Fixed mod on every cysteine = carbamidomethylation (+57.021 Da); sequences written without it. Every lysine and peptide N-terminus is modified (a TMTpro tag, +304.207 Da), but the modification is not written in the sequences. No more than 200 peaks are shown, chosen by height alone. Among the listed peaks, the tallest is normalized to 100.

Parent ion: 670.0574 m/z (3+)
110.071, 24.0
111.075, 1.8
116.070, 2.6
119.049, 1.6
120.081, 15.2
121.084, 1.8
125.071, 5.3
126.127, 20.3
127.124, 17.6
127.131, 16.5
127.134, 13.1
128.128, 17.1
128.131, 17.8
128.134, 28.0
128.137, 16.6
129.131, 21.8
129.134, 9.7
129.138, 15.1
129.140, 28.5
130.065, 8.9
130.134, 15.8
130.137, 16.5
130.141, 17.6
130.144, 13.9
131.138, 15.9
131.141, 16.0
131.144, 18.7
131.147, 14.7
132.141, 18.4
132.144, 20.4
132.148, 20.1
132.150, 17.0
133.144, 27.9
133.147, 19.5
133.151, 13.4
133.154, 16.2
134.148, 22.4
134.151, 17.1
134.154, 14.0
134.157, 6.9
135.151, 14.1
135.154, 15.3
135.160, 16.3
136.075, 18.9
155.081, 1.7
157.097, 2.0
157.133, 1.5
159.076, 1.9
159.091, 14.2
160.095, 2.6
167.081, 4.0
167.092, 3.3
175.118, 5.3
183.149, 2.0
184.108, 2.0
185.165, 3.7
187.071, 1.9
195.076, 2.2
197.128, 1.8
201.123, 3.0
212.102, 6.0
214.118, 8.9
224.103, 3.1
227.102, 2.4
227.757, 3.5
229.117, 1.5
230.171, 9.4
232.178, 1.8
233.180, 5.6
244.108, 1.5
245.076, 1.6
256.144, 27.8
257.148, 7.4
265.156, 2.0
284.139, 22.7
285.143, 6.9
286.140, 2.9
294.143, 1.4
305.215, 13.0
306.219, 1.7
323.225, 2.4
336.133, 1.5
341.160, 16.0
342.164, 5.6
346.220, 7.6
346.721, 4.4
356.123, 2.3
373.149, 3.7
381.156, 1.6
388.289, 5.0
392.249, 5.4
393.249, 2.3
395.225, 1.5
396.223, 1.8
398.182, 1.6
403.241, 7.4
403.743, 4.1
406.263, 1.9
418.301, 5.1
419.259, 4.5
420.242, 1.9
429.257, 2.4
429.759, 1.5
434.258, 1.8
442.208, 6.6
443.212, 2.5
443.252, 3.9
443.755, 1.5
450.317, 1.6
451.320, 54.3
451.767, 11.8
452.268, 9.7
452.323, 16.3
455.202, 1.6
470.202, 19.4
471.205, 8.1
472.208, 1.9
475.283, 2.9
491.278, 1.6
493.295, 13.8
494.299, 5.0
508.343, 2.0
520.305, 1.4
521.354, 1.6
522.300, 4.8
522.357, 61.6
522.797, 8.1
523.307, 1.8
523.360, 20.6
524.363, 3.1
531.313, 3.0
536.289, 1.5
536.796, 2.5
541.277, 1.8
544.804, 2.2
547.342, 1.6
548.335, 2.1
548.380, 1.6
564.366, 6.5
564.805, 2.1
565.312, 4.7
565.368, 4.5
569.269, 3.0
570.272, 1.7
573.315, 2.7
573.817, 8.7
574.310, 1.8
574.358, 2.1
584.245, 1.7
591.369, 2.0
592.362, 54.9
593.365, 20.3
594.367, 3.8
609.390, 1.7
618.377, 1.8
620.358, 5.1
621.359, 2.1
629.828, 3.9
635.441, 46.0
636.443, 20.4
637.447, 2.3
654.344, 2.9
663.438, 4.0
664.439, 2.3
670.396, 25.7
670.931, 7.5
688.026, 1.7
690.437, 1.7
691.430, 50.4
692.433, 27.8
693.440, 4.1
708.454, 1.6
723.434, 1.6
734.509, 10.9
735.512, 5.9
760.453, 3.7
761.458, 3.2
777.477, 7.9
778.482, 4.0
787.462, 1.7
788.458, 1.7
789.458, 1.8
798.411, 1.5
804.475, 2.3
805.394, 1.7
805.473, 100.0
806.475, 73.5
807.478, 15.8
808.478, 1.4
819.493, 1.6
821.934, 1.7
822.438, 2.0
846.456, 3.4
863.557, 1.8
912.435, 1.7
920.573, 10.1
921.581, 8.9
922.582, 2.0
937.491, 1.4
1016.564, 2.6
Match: STVVNPWGEVLAK, 90%
Chemical formula: C80[13C]14H152N18[15N]4O25
Precursor mass error: -7.3 ppm
Protein match: Omega-amidase NIT2 (NIT2, Q9NQR4)
Protein's organism: Homo sapiens
Measured neutral mass: 2007.150 Da
Specificity: one end was not made by the enzyme
Fragment matches: 126.127: reporter ion; 127.124: reporter ion; 127.131: reporter ion; 127.134: reporter ion; 128.128: reporter ion; 128.131: reporter ion; 128.134: reporter ion; 128.137: reporter ion; 129.131: reporter ion; 129.134: reporter ion; 129.138: reporter ion; 129.140: reporter ion; 130.134: reporter ion; 130.137: reporter ion; 130.141: reporter ion; 130.144: reporter ion; 131.138: reporter ion; 131.141: reporter ion; 131.144: reporter ion; 131.147: reporter ion; 132.141: reporter ion; 132.144: reporter ion; 132.148: reporter ion; 132.150: reporter ion; 133.144: reporter ion; 133.147: reporter ion; 133.151: reporter ion; 133.154: reporter ion; 134.148: reporter ion; 134.151: reporter ion; 134.154: reporter ion; 134.157: reporter ion; 135.151: reporter ion; 135.154: reporter ion; 135.160: reporter ion; 159.076: int. GE-CO; 159.091: W immonium; 160.095: W immonium isotope; 184.108: int. NP-CO; 187.071: int. GE; 201.123: int. TV; 212.102: int. NP; 214.118: int. VN; 229.117: int. EV; 244.108: int. WG; 256.144: int. PW-CO; 257.148: int. PW-CO isotope; 284.139: int. PW; 285.143: int. PW isotope; 286.140: int. GEV; 305.215: whole tag; 306.219: whole tag isotope; 341.160: int. PWG; 342.164: int. PWG isotope; 373.149: int. WGE; 392.249: b1; 393.249: b1 isotope; 398.182: int. NPW; 451.320: y1; 452.323: y1 isotope; 455.202: int. NPWG; 470.202: int. PWGE; 471.205: int. PWGE isotope; 472.208: int. PWGE 2nd isotope; 475.283: b2-H2O; 493.295: b2; 494.299: b2 isotope; 522.357: y2; 523.360: y2 isotope; 524.363: y2 2nd isotope; 564.366: a3; 565.368: a3 isotope; 569.269: int. PWGEV; 570.272: int. PWGEV isotope; 592.362: b3; 593.365: b3 isotope; 594.367: b3 2nd isotope; 635.441: y3; 636.443: y3 isotope; 637.447: y3 2nd isotope; 663.438: a4; 664.439: a4 isotope; 691.430: b4; 692.433: b4 isotope; 693.440: b4 2nd isotope; 734.509: y4; 735.512: y4 isotope; 777.477: a5; 778.482: a5 isotope; 787.462: b5-H2O; 788.458: b5-H2O isotope; 805.473: b5; 806.475: b5 isotope; 807.478: b5 2nd isotope; 808.478: b5 3rd isotope; 863.557: y5; 920.573: y6; 921.581: y6 isotope; 922.582: y6 2nd isotope

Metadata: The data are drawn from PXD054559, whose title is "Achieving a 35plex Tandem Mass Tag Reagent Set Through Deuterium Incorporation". The material is from Homo sapiens. Recorded for this sample: material: cells. Digestion was done with trypsin. The fragmentation method was HCD.